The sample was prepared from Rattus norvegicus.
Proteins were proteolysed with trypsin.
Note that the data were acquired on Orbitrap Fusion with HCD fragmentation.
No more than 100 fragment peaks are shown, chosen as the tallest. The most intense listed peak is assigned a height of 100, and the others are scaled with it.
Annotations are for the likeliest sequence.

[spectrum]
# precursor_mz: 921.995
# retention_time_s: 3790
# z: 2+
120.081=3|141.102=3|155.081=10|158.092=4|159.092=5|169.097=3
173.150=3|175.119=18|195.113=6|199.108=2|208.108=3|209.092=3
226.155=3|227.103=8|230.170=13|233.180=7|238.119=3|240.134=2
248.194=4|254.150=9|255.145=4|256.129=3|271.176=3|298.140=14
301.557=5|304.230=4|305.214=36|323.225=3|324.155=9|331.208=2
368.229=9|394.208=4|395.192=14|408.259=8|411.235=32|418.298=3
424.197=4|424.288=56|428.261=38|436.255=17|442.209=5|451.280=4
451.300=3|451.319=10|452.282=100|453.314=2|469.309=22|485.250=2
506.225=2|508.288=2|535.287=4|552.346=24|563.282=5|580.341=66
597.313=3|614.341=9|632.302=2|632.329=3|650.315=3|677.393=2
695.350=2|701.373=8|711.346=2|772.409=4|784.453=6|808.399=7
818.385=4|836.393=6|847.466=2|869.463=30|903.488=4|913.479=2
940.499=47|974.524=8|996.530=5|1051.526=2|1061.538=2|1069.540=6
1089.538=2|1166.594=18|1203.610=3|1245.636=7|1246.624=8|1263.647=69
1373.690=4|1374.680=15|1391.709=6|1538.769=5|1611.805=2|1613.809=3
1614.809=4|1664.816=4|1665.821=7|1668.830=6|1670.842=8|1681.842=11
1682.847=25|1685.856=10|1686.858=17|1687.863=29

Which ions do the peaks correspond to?
175.119  y1 +R
331.208  y3 +GV
428.261  y4 +P
614.341  y5 +W
701.373  y6 +S
772.409  y7 +A
869.463  y8 +P
940.499  y9 +A
1069.540  y10 +E
1166.594  y11 +P
1263.647  y12 +P
632.329  y12^2
1391.709  y13 +Q
452.282  b1 +[TMTpro]-F
580.341  b2 +Q
677.393  b3 +P
903.488  b5 +PE
974.524  b6 +A
158.092  y1-NH3
411.235  y4-NH3
597.313  y5-NH3
1051.526  y10-H2O
1245.636  y12-H2O
1246.624  y12-NH3
1373.690  y13-H2O
1374.680  y13-NH3
424.288  a1
552.346  a2
913.479  parent-NH3^2
141.102  internal AP-CO
155.081  internal PG
169.097  internal AP
195.113  internal PP
199.108  internal PE-CO
209.092  internal PE-H2O
227.103  internal PE
238.119  internal PAS-H2O
240.134  internal APA
254.150  internal PGV
256.129  internal PAS
298.140  internal PEA
324.155  internal PPE
395.192  internal PPEA
442.209  internal PASW
563.282  internal PPEAPA
120.081  F immonium
159.092  W immonium
305.214  whole tag

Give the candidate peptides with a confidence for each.
[TMTpro]-FQPPEAPASWPGVR, 99%

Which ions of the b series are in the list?
b1, b2, b3, b5 and b6.

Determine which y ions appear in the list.
y1, y3, y4, y5, y6, y7, y8, y9, y10, y11, y12 and y13.

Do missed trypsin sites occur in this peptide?
No site was missed.